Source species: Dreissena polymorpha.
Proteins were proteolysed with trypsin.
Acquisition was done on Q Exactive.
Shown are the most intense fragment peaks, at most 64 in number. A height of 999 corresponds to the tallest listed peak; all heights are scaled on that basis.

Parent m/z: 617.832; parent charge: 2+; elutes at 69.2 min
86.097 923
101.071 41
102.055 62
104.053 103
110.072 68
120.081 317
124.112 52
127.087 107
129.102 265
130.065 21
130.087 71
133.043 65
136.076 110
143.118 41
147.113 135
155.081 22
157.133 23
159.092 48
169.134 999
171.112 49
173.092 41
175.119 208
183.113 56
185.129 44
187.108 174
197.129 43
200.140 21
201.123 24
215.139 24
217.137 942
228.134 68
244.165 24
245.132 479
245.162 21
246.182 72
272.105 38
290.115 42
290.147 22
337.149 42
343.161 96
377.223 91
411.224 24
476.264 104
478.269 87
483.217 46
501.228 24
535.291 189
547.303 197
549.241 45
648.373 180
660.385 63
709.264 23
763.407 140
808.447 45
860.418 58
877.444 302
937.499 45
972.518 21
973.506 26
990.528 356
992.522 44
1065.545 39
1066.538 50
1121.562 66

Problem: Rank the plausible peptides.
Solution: LMINDLGTMVK
Probability correct: 99%
Alternative assignments: none in contention

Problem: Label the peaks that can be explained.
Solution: imm(L/I) 86.097; imm(M) 104.053; y1-H2O 129.102; y1-NH3 130.087; int. LG-CO 143.118; y1 147.113; int. LG 171.112; int. IN-CO 200.140; a2 217.137; int. IN 228.134; b2 245.132; y2 246.182; int. GTM-H2O 272.105; int. GTM 290.115; int. IND 343.161; y3 377.223; y4 478.269; y5 535.291; y6 648.373; y7 763.407; y8-NH3 860.418; y8 877.444; y9-H2O 972.518; y9-NH3 973.506; y9 990.528; y10 1121.562

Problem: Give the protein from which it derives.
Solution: Chorein N-terminal domain-containing protein (DPMN_029313, A0A9D4LYH3), residues 823 to 833; it is shared, with other genes numbering 1.

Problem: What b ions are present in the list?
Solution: b2.

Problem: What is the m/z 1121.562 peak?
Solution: m/z 1121.562 = y10; the last 10 residues (MINDLGTMVK), charge 1+.